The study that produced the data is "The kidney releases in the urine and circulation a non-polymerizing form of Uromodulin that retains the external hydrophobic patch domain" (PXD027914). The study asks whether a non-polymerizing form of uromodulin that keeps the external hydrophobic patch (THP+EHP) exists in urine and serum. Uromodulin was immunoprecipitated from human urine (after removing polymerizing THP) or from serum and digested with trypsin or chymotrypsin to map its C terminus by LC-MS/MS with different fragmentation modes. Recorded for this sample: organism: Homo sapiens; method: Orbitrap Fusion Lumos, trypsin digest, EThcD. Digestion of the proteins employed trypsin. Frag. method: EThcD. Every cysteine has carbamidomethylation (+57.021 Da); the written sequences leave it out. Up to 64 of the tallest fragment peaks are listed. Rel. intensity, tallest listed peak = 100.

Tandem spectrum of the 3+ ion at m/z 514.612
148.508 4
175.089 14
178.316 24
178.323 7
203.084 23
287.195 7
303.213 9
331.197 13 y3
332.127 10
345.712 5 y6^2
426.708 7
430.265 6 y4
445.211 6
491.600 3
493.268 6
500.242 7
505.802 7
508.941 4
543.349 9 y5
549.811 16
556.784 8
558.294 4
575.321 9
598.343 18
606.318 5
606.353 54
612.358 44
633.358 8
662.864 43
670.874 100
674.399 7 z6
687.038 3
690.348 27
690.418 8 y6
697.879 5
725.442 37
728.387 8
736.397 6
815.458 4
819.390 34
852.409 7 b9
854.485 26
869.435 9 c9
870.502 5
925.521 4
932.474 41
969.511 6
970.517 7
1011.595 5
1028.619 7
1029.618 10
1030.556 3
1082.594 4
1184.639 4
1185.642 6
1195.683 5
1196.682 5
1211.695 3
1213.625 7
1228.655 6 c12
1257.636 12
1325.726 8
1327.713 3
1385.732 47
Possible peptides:
1. TPAPEGAEVFIVSPK | probable
Modifications: none
Molecular formula: C71H112N16O22
Monoisotopic mass: 1540.8137 Da
Intensity explained: 8%
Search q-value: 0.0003
Observed mass: 1540.814 Da
Order not fixed by the main ion series: T1-V9, S13-K15
Further peaks fit a co-eluting peptide: AMEIIDELEPVKR (3+), giving b2 203.084, y2 303.213, b3 332.127, b4 445.211, b5 558.294, y7 870.502, y10 1211.695